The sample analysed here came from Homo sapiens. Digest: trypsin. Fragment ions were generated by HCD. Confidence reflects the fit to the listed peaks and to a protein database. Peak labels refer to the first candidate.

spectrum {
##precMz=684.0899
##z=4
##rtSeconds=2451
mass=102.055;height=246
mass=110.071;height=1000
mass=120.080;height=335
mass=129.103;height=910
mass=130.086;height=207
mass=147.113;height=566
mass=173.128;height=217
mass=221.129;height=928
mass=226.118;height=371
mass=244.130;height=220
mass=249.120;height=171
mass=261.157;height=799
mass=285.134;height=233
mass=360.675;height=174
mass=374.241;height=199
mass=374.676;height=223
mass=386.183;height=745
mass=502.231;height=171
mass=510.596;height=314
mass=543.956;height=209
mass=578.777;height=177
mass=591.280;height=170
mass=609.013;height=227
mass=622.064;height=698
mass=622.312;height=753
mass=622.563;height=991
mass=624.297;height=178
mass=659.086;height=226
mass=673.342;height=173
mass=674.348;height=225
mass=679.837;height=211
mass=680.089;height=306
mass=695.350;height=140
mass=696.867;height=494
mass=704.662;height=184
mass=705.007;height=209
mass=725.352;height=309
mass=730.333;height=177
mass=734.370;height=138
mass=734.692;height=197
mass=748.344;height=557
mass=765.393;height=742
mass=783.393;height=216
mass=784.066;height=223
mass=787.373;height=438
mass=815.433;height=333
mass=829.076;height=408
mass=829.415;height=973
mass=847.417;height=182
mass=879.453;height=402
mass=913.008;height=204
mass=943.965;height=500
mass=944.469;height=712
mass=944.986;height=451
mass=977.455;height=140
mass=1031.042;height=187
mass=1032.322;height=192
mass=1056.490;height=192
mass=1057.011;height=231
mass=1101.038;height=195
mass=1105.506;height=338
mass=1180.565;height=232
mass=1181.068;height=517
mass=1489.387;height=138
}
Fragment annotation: Imm-E (102.055) | Imm-H (110.071) | Imm-F (120.080) | y1-H2O (129.103) | y1-NH3 (130.086) | y1 (147.113) | a2 (221.129) | y2-NH3 (244.130) | b2 (249.120) | y2 (261.157) | int FH (285.134) | y3 (374.241) | b6(2+) (374.676) | b3 (386.183) | y13(3+) (510.596) | y21(4+) (622.064) | y21(4+) iso1 (622.312) | y21(4+) iso2 (622.563) | y6 (674.348) | p-NH3(4+) (679.837) | p-NH3(4+) iso1 (680.089) | y12(2+) (696.867) | b18(3+) (725.352) | b6-H2O (730.333) | y19(3+) (734.370) | b6 (748.344) | y13(2+) (765.393) | y20(3+) (783.393) | b20(3+) (787.373) | y21(3+) (829.076) | b7-H2O (829.415) | b7 (847.417) | y15(2+) (879.453) | y16(2+) (943.965) | y16(2+) iso1 (944.469) | y19(2+) (1101.038) | b9 (1105.506) | b20(2+) (1180.565) | b20(2+) iso1 (1181.068)
Top candidate: TFHFNTVEEVHSRFQSLNADINK, probability 99%
Modifications: none | Calculated mass: 2732.3307 Da | Protein's organism: Homo sapiens | Observed mass: 2732.330 Da